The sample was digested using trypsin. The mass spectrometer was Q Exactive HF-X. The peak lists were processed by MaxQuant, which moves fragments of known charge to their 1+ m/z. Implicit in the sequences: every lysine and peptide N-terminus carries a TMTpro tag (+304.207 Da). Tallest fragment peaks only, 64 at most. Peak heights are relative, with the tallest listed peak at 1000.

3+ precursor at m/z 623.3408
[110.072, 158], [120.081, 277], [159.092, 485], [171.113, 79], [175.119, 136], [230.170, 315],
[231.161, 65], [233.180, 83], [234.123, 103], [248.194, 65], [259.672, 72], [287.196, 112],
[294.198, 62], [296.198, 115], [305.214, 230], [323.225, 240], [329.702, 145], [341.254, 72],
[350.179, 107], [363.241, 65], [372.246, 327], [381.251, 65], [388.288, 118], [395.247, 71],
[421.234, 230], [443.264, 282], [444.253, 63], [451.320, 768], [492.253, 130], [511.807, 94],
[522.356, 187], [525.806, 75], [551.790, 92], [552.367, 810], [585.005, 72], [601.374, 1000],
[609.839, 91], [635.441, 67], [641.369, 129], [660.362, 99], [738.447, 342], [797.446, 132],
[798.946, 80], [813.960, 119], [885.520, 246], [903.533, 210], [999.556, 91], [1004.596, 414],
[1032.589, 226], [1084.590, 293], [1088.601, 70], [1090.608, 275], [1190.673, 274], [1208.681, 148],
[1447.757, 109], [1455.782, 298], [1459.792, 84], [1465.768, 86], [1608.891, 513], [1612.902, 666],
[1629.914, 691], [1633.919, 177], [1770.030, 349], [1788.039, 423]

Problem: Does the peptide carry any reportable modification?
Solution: Yes, it is modified: phosphorylation on T3.

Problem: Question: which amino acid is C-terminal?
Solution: Lysine, written K.

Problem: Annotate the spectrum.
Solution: 451.320 (y_1+ +K), 552.367 (y_2+ +T), 738.447 (y_3+ +W), 885.520 (y_4+ +F), 443.264 (y_4++), 999.556 (y_5+ +N), 231.161 (b_1++ +R), 259.672 (b_2++ +G), 350.179 (b_3++ +T(ph)), 492.253 (b_6++ +GIN), 601.374 (b_3-H3PO4+), 329.702 (b_4-H3PO4++), 1032.589 (b_7-H3PO4+), 609.839 (b_8-H3PO4++), 660.362 (b_9-H3PO4++), 120.081 (imm(F)), 159.092 (imm(W)), 305.214 (intact tag)

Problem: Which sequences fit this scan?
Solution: RGT(ph)GINFWTK
Estimated confidence: very strong

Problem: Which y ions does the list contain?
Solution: y1, y2, y3, y4 and y5.